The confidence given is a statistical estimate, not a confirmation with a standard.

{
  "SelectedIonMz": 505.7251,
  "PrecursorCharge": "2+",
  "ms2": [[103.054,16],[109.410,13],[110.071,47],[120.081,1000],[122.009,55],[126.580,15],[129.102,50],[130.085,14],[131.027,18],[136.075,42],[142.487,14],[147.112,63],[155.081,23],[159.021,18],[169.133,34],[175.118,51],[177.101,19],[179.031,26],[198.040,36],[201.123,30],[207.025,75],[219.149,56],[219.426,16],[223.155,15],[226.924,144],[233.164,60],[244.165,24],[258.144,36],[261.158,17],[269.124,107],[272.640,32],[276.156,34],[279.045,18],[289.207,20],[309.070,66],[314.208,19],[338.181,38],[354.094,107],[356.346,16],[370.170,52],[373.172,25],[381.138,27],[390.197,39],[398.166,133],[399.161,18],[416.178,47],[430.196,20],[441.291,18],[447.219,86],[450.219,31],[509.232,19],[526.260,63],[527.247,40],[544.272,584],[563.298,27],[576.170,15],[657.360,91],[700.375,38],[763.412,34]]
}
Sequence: C(+45.99)GFLPGNEK
Estimated confidence: high
Mods: methylthio (MMTS) blocking on C1 | Elemental formula: C43H67N11O13S2 | Monoisotopic mass: 1009.4361 Da | Mass error: -0.5 ppm | Intensity explained: 71% | From protein: Proteasome activator complex subunit 2 (PSME2, Q9UL46) | Position in protein: 91-99 | Protein's organism: Homo sapiens | Measured neutral mass: 1009.436 Da
Annotation:
120.081	imm. F
122.009	a1
129.102	y1-H2O
130.085	y1-NH3
147.112	y1
155.081	int(PG)
179.031	a2
207.025	b2
233.164	int(FL-CO)
258.144	y2-H2O
261.158	int(FL)
269.124	int(PGN)
272.640	y5²⁺
276.156	y2
354.094	b3
373.172	y3-NH3
390.197	y3
398.166	int(PGNE)
430.196	y4-NH3
447.219	y4
526.260	y5-H2O
527.247	y5-NH3
544.272	y5
657.360	y6

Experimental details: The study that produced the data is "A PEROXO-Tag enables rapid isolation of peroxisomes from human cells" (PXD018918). The sample was obtained from Homo sapiens. Experimental condition: strain: HEK293T; material: whole-cell lysate; extract: none (whole-cell digest); pool: Control-PEROXO and HA-PEROXO cells combined, high pH fractionated. The peptides come from proteins digested with trypsin. The spectra were recorded on Q Exactive HF-X.